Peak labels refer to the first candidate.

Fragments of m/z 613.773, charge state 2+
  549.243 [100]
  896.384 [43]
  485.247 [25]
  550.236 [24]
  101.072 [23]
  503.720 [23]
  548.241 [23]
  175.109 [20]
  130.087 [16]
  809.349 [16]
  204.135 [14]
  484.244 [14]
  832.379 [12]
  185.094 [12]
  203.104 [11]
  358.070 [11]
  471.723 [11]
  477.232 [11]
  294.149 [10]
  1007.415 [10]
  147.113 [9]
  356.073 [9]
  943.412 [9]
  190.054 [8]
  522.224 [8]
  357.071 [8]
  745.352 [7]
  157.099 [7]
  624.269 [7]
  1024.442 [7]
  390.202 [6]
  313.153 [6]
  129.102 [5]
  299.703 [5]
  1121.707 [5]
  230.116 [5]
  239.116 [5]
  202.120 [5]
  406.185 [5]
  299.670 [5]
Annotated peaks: 896.384 y9, 101.072 imm. Q, 503.720 y10-H2O²⁺, 175.109 a2, 130.087 y1-NH3, 809.349 y8, 204.135 y2, 832.379 y9-CH4SO, 185.094 b2-H2O, 203.104 b2, 477.232 y5, 1007.415 y10-NH3, 147.113 y1, 745.352 y8-CH4SO, 624.269 y6, 1024.442 y10, 390.202 y4, 313.153 b3-H2O, 129.102 y1-H2O
Likeliest peptide: TTQSGQM[Oxidation]SGEGK (prob. 0.99)
Modifications: oxidation on M7
Elemental formula: C46H79N15O22S
Theoretical neutral mass: 1225.5245 Da
Backbone bonds with an ion: 8 of 11
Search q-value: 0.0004
Species: Homo sapiens

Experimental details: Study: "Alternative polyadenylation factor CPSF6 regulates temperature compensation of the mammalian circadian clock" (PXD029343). Sampled organism(s): Homo sapiens. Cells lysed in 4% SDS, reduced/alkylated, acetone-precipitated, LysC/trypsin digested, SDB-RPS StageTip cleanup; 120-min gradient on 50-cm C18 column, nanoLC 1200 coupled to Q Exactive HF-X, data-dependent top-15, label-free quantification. Experimental condition: strain: U-2 OS; material: cells. The digesting enzyme was trypsin. The technique used to fragment the peptides was HCD.